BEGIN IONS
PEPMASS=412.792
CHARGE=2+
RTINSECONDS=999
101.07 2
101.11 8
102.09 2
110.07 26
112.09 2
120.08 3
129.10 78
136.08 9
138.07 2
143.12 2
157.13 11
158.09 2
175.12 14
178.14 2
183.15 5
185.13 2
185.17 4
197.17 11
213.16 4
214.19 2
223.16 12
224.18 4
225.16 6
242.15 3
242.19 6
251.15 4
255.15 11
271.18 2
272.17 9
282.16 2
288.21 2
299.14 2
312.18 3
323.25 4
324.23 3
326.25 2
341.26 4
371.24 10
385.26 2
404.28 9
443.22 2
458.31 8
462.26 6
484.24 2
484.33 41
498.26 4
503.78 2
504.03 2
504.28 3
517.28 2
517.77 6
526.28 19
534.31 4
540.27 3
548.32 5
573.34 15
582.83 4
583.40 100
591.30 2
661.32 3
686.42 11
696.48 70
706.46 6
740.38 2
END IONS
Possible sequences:
- KLVLVPR | 70%
- KLVIVPR | 25%
Identified fragments, assuming the first:
a1: 101.11
imm. R-NH3: 112.09
y1-NH3: 158.09
y1: 175.12
int(LV-CO): 185.17
int(LV): 213.16
a2: 214.19
b2-H2O: 224.18
b2-NH3: 225.16
b2: 242.19
y2-NH3: 255.15
y2: 272.17
b3-H2O: 323.25
b3-NH3: 324.23
int(LVL): 326.25
b3: 341.26
y3: 371.24
p-NH3²⁺: 404.28
y4: 484.33
y5: 583.40
y6: 696.48

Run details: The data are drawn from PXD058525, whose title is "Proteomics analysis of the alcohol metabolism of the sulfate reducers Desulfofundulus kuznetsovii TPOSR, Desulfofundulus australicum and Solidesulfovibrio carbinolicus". Digestion: trypsin. Instrument: Orbitrap Exploris 480 (fragmentation by HCD).